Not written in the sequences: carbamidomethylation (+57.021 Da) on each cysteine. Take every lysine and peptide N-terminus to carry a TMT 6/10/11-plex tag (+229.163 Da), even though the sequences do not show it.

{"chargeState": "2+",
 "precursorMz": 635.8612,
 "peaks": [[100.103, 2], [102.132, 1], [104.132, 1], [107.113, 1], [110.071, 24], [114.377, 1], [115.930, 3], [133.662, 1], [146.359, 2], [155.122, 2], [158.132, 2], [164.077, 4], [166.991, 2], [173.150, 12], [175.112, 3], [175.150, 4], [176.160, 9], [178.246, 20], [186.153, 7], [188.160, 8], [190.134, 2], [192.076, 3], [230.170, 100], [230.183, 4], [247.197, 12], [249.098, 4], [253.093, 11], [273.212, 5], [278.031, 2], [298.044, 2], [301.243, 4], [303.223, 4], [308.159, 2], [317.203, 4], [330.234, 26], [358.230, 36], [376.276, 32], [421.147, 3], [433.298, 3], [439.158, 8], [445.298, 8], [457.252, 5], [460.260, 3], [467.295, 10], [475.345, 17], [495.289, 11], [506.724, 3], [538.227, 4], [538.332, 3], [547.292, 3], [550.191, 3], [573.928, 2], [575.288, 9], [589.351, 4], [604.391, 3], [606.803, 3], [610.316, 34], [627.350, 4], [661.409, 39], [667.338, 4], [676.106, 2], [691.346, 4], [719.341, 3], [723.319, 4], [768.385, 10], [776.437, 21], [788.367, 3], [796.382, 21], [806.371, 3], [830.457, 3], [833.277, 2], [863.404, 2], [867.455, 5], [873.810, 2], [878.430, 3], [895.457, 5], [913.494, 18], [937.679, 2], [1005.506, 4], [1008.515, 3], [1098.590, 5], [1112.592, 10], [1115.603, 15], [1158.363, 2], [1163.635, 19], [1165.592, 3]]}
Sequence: QHDGEVK (high)
Modified residues: only the fixed ones | Precursor error: -0.4 ppm | Matched intensity: 62% | Species: Homo sapiens | Precursor neutral mass: 1269.708 Da | Order not fixed by the main ion series: none
What each peak is: [(110.071, "immonium H"), (230.170, "whole tag"), (253.093, "int HD"), (330.234, "a(1)"), (358.230, "b(1)"), (376.276, "y(1)"), (439.158, "int HDGE"), (457.252, "y(6) 2+"), (467.295, "a(2)"), (475.345, "y(2)"), (495.289, "b(2)"), (604.391, "y(3)"), (610.316, "b(3)"), (627.350, "parent-NH3 2+"), (661.409, "y(4)"), (667.338, "b(4)"), (768.385, "a(5)"), (776.437, "y(5)"), (796.382, "b(5)"), (867.455, "a(6)"), (878.430, "b(6)-NH3"), (895.457, "b(6)"), (913.494, "y(6)")]

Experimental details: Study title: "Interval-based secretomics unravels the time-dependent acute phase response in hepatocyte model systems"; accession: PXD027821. Material from Homo sapiens was analysed. The sample: material: secretome (cell culture supernatant). The peptides come from proteins digested with trypsin. MS/MS acquired on Q Exactive.